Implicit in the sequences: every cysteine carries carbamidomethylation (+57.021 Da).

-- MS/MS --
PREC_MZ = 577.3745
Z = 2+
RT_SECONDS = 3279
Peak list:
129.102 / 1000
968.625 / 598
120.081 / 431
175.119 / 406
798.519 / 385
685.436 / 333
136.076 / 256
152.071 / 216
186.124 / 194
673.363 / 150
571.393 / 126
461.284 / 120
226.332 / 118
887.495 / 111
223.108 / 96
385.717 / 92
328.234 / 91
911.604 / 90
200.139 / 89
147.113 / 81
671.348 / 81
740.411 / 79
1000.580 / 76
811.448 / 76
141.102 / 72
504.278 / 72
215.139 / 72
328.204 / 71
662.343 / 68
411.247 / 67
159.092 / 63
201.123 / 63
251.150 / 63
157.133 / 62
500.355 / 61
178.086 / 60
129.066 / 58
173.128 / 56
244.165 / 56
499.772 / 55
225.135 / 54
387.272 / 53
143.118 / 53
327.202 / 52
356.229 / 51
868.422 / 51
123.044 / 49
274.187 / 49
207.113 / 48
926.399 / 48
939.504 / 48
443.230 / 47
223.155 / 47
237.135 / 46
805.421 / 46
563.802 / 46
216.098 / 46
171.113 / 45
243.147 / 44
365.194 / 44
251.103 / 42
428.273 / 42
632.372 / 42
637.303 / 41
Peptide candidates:
1. GKGLLNAIVIR, 99%
Modifications: none | Elemental formula: C52H96N16O13 | Precursor mass error: +0.1 ppm | Share of listed intensity explained: 33% | Precursor neutral mass: 1152.734 Da | Order taken from the database: G1-K2, V9-I10
Explained peaks: 968.625 y9+; 175.119 y1+; 798.519 y7+; 685.436 y6+; 186.124 b2+; 571.393 y5+; 328.234 a4+; 911.604 y8+; 500.355 y4+; 225.135 b3-H2O+; 387.272 y3+; 356.229 b4+; 243.147 b3+

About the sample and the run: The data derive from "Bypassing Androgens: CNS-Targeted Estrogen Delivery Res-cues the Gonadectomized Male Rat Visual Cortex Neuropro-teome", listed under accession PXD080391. The sample analysed here came from Rattus norvegicus. Conditions of this sample: strain: Brown Norway; material: visual cortex; treatment: orchiectomy. Peptides were produced with trypsin as the protease. Note that the instrument was Orbitrap Exploris 480.